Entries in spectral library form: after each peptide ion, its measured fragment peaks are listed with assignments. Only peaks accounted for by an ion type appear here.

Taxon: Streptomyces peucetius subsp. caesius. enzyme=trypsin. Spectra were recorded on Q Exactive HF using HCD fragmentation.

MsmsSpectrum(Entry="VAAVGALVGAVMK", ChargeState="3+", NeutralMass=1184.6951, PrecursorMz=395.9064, mzs=np.array([84.081, 86.097, 129.102, 143.118, 147.113, 171.113, 228.135, 242.149, 278.153, 299.171, 377.221, 469.277, 505.281, 604.345]), intensities=np.array([27, 91, 22, 36, 25, 32, 62, 30, 43, 30, 18, 17, 100, 46]), assignment=["imm(K-NH3)", "imm(L/I)", "y1-H2O", "a2", "y1", "b2", "AVG internal", "b3", "y2", "AAVG internal", "y3", "b6", "y5", "y6"])
How sure: 0.99

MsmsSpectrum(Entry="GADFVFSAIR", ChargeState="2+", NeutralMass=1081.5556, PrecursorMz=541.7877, mzs=np.array([86.097, 101.071, 112.087, 120.081, 129.066, 141.066, 157.134, 158.092, 159.076, 175.119, 185.128, 187.072, 219.150, 235.108, 244.093, 247.145, 263.103, 271.177, 288.203, 363.166, 391.160, 446.272, 576.317, 593.341, 692.409, 839.482, 954.506]), intensities=np.array([100, 35, 5, 76, 39, 5, 17, 6, 10, 38, 13, 7, 14, 25, 44, 7, 13, 6, 8, 20, 8, 24, 5, 98, 47, 13, 6]), assignment=["imm(L/I)", "a2", "imm(R-NH3)", "imm(F)", "b2", "SA-H2O internal", "AI-CO internal", "y1-NH3", "SA internal", "y1", "AI internal", "AD internal", "FV-CO internal", "FS internal", "b3", "FV internal", "DF internal", "y2-NH3", "y2", "a4", "b4", "y4", "y5-NH3", "y5", "y6", "y7", "y8"])
How sure: 0.99